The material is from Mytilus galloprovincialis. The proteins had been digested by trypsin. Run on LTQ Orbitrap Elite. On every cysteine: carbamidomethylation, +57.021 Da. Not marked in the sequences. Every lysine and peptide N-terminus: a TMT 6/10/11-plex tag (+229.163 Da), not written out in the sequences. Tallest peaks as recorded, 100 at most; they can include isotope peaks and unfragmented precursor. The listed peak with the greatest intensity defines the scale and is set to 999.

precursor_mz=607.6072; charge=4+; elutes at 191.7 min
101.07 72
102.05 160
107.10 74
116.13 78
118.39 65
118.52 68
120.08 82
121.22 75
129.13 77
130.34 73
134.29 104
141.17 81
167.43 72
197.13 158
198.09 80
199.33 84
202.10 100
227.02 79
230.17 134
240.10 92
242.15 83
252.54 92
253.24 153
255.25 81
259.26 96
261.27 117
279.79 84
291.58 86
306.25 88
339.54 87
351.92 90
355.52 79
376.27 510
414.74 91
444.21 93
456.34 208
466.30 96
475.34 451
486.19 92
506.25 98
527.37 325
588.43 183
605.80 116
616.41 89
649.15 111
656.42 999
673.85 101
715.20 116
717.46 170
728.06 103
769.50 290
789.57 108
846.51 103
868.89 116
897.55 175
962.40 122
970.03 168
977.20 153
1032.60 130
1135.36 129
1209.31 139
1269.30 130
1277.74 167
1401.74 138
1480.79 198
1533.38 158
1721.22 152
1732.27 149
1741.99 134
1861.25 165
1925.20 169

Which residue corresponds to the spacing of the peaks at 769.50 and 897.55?
Difference 128.05, in line with glutamine (Q) (residue mass 128.06).

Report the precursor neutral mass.
The neutral mass is 2426.400 Da, from (m/z − 1.00728) × 4.

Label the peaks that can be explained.
immonium Q 101.07, immonium E 102.05, tag reporter 129.13, tag ion 230.17, y_1 376.27, int. QSVE 444.21, b_2 456.34, y_2 475.34, b_3 527.37, y_3 588.43, b_4 656.42, y_4 717.46, b_5 769.50, y_5 846.51, b_6 897.55, y_7 1032.60

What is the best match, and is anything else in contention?
LIAEIQLEQQSVEELVK - 99%

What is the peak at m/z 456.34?
The annotation at m/z 456.34 is b_2, which stands for the first 2 residues (LI), charge 1+.